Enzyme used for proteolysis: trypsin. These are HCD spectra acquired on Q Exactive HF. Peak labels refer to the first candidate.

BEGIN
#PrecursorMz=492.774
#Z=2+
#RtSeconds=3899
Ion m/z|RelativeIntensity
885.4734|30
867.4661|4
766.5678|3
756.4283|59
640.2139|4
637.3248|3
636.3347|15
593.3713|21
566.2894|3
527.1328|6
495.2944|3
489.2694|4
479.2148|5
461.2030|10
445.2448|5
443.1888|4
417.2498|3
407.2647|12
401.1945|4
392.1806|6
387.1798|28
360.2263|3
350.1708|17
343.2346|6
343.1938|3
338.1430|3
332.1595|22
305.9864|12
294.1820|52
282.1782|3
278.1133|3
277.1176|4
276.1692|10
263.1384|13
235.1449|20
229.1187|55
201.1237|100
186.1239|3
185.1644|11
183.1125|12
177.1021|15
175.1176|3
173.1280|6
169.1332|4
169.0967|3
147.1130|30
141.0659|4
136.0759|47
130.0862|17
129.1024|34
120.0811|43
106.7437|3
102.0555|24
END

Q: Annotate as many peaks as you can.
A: y1+ 147.1130 | y2+ 294.1820 | y3+ 407.2647 | y5+ 593.3713 | y6+ 756.4283 | y7+ 885.4734 | b2+ 229.1187 | b3+ 392.1806 | y1-H2O+ 129.1024 | y1-NH3+ 130.0862 | y2-H2O+ 276.1692 | y7-H2O+ 867.4661 | a2+ 201.1237 | int(YV-CO) 235.1449 | int(YV) 263.1384 | int(YVS-H2O) 332.1595 | int(YVS) 350.1708 | int(EYVS) 479.2148 | imm E 102.0555 | imm F 120.0811 | imm Y 136.0759

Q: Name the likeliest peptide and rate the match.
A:
1. VEYVSIFK: 95%

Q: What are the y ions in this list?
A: y1, y2, y3, y5, y6 and y7.

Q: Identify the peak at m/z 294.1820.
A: For m/z 294.1820, the assignment is y2+: the last 2 residues (FK), charge 1+.

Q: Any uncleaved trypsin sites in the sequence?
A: None were missed.